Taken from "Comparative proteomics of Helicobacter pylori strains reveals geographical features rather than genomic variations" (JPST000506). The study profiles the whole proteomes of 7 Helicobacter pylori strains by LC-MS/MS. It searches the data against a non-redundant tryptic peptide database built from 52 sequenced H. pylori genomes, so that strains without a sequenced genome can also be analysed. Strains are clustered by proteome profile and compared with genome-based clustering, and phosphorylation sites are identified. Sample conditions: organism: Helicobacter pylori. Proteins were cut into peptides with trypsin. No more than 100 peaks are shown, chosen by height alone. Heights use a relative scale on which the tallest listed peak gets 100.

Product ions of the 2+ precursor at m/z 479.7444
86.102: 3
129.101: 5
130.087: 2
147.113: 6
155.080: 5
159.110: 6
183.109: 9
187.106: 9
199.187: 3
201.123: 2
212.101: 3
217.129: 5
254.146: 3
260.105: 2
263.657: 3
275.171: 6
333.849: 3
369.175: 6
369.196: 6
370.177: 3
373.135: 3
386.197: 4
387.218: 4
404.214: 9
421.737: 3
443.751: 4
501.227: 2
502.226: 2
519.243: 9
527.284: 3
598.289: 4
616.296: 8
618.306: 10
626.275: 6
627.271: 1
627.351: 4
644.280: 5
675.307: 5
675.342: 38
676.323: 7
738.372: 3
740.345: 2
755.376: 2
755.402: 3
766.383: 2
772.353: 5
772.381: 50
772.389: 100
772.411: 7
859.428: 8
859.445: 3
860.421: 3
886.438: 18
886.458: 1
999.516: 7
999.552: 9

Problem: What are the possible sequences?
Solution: VSPGVDEGAK (very high)

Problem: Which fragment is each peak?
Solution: {"147.113": "y1", "275.171": "y3", "404.214": "y4", "519.243": "y5", "618.306": "y6", "675.342": "y7", "772.381": "y8", "859.428": "y9", "187.106": "b2", "129.101": "y1-18", "130.087": "y1-17", "201.123": "y2-17", "386.197": "y4-18", "501.227": "y5-18", "159.110": "a2", "369.175": "int PGVD", "373.135": "int DEGA", "370.177": "int PGVD iso1"}

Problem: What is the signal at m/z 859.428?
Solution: The peak at m/z 859.428 belongs to y9, i.e. the last 9 residues (SPGVDEGAK), charge 1+.

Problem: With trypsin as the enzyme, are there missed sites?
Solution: No missed sites.

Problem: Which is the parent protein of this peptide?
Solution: Aconitate hydratase B (acnB, P56418, Helicobacter pylori), residues 55 to 64.

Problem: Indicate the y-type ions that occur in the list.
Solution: y1, y3, y4, y5, y6, y7, y8 and y9.